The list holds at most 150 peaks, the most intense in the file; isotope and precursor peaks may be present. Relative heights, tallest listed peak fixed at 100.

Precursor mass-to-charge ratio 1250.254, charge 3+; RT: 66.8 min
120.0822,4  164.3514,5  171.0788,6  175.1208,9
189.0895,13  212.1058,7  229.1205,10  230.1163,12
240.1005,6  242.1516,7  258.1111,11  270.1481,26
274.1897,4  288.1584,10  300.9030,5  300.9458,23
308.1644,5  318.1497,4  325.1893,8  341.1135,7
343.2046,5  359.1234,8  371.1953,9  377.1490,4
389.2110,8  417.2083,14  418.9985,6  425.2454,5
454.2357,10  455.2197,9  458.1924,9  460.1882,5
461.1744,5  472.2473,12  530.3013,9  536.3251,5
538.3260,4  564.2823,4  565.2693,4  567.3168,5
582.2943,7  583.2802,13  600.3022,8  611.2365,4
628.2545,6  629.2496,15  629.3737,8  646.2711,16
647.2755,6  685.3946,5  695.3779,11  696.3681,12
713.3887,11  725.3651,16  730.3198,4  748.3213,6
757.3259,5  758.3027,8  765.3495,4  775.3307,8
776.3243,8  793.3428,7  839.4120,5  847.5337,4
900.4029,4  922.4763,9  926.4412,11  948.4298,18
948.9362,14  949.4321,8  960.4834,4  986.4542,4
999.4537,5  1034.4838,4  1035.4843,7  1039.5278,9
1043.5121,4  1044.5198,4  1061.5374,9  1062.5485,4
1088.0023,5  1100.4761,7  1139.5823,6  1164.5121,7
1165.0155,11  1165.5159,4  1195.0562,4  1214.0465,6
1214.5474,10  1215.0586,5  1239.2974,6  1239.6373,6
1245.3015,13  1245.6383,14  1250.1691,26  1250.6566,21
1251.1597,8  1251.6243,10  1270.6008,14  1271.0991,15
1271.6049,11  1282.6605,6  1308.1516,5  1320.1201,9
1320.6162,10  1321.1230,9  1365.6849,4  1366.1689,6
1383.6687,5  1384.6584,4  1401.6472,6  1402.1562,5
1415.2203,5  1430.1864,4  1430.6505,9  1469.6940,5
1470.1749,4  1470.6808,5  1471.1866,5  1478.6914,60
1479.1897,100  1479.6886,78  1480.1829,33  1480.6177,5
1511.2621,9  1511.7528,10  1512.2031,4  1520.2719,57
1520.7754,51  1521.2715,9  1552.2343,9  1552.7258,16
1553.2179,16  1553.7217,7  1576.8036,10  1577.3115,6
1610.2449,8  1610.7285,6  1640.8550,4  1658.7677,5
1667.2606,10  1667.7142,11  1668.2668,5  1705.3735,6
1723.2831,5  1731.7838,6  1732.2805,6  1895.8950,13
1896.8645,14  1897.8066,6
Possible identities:
1. TSVENDFPGYVLVEMATPHDYNMTDEAWYVVR (prob. 0.90)
PTMs: none
Calculated mass: 3747.6861 Da
Cleavages seen: 18 of 31
Observed mass: 3747.740 Da
Residues the ladder does not order: T1-S2, N5-D6, E14-M15, A16-T17, P18-Y21, N22-D25, E26-W28, Y29-V30
Peak identities:
imm. F: 120.08
b2-18: 171.08
y1: 175.12
b2: 189.09
b3-18: 270.15
y2: 274.19
b3: 288.16
internal PGY: 318.15
internal END-18: 341.11
internal END: 359.12
internal NDF: 377.15
b4: 417.21
internal VEND: 458.19
internal PGYVL: 530.30
y4: 536.33
b6-18: 628.25
b6-17: 629.25
internal PGYVLV: 629.37
b6: 646.27
b6+i: 647.28
internal PHDYNM: 758.30
y12-17^2: 765.35
b7-18: 775.33
b7-17: 776.32
b7: 793.34
y7: 922.48
y15^2: 948.43
y15^2+i: 948.94
y15^2+2i: 949.43
y17^2: 1034.48
b19-18^2: 1035.48
y19^2: 1164.51
y19^2+i: 1165.02
y19^2+2i: 1165.52
y20^2: 1214.05
y20^2+i: 1214.55
y20^2+2i: 1215.06
y21^2: 1270.60
y21^2+i: 1271.10
y21^2+2i: 1271.60
y22^2: 1320.12
y22^2+i: 1320.62
y22^2+2i: 1321.12
y11: 1383.67
y23^2: 1401.65
y23^2+i: 1402.16
y24^2: 1430.19
y25-18^2: 1469.69
y25-17^2: 1470.17
y25-17^2+i: 1470.68
y25-17^2+2i: 1471.19
y25^2: 1478.69
y25^2+i: 1479.19
y25^2+2i: 1479.69
y25^2+3i: 1480.18
y26^2: 1552.23
y26^2+i: 1552.73
y26^2+2i: 1553.22
y26^2+3i: 1553.72

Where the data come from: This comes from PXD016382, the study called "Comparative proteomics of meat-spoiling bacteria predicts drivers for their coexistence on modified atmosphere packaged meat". Sample details: material: bacterial cells; medium: meat simulation medium; time: exponential growth phase. The protein sample was treated with trypsin for digestion. Peptides were fragmented with HCD and the spectra were recorded on Q Exactive HF-X.